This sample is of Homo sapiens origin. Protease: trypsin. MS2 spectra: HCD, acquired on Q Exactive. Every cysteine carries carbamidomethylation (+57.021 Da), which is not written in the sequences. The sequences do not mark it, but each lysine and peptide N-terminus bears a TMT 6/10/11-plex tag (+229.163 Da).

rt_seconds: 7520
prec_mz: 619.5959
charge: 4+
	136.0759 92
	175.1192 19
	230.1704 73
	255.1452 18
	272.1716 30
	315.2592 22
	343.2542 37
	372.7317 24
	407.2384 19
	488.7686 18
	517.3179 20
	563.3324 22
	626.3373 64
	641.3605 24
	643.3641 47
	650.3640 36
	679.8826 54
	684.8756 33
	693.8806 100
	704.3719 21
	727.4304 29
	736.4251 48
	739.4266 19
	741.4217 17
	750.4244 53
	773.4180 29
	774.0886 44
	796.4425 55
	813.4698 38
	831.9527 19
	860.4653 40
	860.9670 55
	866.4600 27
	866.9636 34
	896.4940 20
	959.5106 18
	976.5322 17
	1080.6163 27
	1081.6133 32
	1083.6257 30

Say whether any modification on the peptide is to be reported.
No, none.

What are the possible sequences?
#1 LSSARPGGLGSSSLYGLGASRPR (confidence 0.99)

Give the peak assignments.
mz,ion
136.0759,immonium Y
175.1192,y1
230.1704,tag ion
255.1452,y2-NH3
272.1716,y2
315.2592,a1
343.2542,b1
372.7317,b5²⁺
407.2384,y8²⁺
488.7686,y9²⁺
517.3179,b3
563.3324,b10²⁺
626.3373,y6-NH3
641.3605,b12-H2O²⁺
643.3641,y6
650.3640,b12²⁺
684.8756,b13-H2O²⁺
693.8806,b13²⁺
704.3719,y14²⁺
727.4304,b5-NH3
739.4266,y7-NH3
741.4217,b14-H2O²⁺
750.4244,b14²⁺
796.4425,y8-NH3
813.4698,y8
831.9527,b15²⁺
860.4653,b16²⁺
860.9670,b16²⁺ M+1
866.4600,y18²⁺
866.9636,y18²⁺ M+1
959.5106,y9-NH3
976.5322,y9